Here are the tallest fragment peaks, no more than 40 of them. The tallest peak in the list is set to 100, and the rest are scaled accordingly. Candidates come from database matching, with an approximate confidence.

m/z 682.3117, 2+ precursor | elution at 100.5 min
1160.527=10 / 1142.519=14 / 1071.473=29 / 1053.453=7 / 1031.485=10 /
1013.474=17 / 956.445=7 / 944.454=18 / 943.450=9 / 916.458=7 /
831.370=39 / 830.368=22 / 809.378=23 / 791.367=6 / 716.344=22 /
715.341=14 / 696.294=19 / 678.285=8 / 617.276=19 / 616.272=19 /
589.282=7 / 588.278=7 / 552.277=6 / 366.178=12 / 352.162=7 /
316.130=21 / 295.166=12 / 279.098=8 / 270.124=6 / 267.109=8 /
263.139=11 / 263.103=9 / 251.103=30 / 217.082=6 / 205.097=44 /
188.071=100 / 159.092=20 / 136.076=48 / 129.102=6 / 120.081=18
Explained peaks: 136.076 [Imm-Y], 159.092 [Imm-W], 205.097 [y1], 251.103 [a2], 279.098 [b2], 316.130 [y2-H2O], 352.162 [HVD internal], 588.278 [a5], 616.272 [b5], 715.341 [b6], 830.368 [b7], 943.450 [b8]
Potential peptides:
1. DYSLHVDISEW, confident
PTMs: none; Calculated mass: 1362.6092 Da; Mass error: -0.3 ppm; Intensity explained: 35%; Source protein: Dihydropyrimidinase-related protein 2 (DPYSL2, Q16555); Protein positions: 134-144; Termini: one end was not made by the enzyme

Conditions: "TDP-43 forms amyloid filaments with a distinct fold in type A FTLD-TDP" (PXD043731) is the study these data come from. Sampled organism(s): Homo sapiens. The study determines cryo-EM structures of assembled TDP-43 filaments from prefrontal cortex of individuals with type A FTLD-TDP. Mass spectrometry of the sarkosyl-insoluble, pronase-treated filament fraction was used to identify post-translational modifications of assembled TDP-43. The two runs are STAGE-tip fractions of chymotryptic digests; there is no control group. Digestion protease: chymotrypsin. Instrument: Orbitrap Eclipse; fragmentation: HCD.